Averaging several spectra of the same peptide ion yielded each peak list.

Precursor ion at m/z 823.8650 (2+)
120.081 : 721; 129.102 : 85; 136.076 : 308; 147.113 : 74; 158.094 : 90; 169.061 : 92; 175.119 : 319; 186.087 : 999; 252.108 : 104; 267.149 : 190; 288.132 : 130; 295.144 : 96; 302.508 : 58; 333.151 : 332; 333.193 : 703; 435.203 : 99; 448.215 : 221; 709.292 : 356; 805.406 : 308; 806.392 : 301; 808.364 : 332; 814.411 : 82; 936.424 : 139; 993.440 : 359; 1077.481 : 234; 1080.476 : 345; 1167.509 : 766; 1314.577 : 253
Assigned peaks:
mz,ion
175.119,y1 +R
333.193,y3 +GT
448.215,y4 +N(deam)
709.292,y6 +C(cam)T
808.364,y7 +V
936.424,y8 +Q
993.440,y9 +G
1080.476,y10 +S
1167.509,y11 +S
186.087,b2 +AN
333.151,b3 +F
169.061,b2-NH3
158.094,a2
267.149,internal-FF-CO
295.144,internal-FF
120.081,immonium F
Proposed peptide: ANFFSSGQVC(cam)TN(deam)GTR (99%)
Modifications: carbamidomethylation on C10 and deamidation on N12; From protein: Betaine aldehyde dehydrogenase (betB, P17445); Position in protein: 277-291; Taxon: Escherichia coli; Order not shown by the fragments: A1-N2, C10-T11, G13-T14

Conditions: The sample analysed here came from Escherichia coli. Fragment ions were generated by HCD.